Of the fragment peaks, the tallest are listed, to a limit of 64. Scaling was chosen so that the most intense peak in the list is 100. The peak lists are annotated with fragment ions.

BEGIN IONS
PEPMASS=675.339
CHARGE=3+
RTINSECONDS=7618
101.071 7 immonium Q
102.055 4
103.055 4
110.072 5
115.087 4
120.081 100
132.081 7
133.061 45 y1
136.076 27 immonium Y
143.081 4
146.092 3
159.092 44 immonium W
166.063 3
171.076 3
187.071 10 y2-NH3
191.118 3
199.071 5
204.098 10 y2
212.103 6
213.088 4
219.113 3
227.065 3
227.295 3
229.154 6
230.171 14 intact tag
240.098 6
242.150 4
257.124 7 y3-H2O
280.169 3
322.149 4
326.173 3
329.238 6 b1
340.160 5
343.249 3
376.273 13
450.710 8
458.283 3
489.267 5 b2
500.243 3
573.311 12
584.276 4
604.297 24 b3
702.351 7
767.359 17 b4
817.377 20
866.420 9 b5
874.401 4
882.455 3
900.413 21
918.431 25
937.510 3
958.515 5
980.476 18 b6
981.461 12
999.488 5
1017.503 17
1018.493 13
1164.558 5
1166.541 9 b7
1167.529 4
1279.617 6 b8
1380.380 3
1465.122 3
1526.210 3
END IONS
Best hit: (tmt)-VC(cam)N(deam)YVNWIQQTIAAN
Confidence: almost certain, 99%
PTMs: a TMT 6/10/11-plex tag on the N-terminus, carbamidomethylation on C2 and deamidation on N3
Molecular formula: C87[13C]4H139N22[15N]O27S
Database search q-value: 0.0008
Stretches of unproven order: Q9-A13

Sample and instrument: The sample analysed here came from Canis lupus familiaris. Peptides were generated by digestion with trypsin. MS instrument: Q Exactive Plus.